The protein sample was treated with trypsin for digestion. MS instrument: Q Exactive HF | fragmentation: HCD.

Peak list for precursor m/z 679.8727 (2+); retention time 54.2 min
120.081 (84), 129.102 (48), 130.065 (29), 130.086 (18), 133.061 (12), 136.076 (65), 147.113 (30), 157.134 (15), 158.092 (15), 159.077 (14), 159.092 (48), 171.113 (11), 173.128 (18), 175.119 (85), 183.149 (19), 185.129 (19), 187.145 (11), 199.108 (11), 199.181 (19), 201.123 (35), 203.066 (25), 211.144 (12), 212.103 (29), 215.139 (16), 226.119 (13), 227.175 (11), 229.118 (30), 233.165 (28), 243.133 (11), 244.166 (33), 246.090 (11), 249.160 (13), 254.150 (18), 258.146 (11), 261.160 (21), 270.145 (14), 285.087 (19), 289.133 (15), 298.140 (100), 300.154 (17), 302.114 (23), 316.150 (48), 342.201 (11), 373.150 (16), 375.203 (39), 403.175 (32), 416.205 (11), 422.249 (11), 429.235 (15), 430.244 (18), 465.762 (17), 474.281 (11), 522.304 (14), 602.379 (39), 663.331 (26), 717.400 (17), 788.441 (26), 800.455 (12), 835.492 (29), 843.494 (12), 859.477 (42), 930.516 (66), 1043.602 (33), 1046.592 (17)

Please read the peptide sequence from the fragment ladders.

The precursor appears at m/z 679.8727 with charge 2+; its neutral mass is 1357.731 Da.

From a start of water plus a proton (19.018), the y ions read from the C-terminal end:
y1 175.119: +156.101 = R
y3 474.281: +299.162 = a gap consistent with L/I + W
y4 602.379: +128.098 = K
y5 717.400: +115.021 = D
y6 788.441: +71.041 = A
y7 859.477: +71.036 = A
y8 930.516: +71.039 = A
y9 1043.602: +113.086 = L/I
Beyond the last y ion, up to the whole peptide (MH+): 315.14 = a gap consistent with E + W

b series, reading in from the N-terminus, initial value a proton (1.007):
b2 203.066: +202.059 = a gap consistent with A + M, or C + V, or D + S
b3 316.150: +113.084 = L/I
b4 429.235: +113.085 = L/I

From these steps alone: (202.059 Da)LLAAADK(299.162 Da)R. Mass does not tell L from I, so L stands for either.

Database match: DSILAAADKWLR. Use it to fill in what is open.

DS accounts for the 202.059 gap (calc. 202.059).
WL accounts for the 299.162 gap (calc. 299.163).
The whole peptide comes to 1357.735 Da, against 1357.731 measured.

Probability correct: 99%
Marked peaks: 298.140: b3-H2O, 175.119: y1, 930.516: y8, 316.150: b3, 159.092: W immonium, 859.477: y7, 602.379: y4, 1043.602: y9, 788.441: y6, 203.066: b2, 430.244: y7²⁺, 465.762: y8²⁺, 717.400: y5, 158.092: y1-NH3, 429.235: b4, 522.304: y9²⁺, 474.281: y3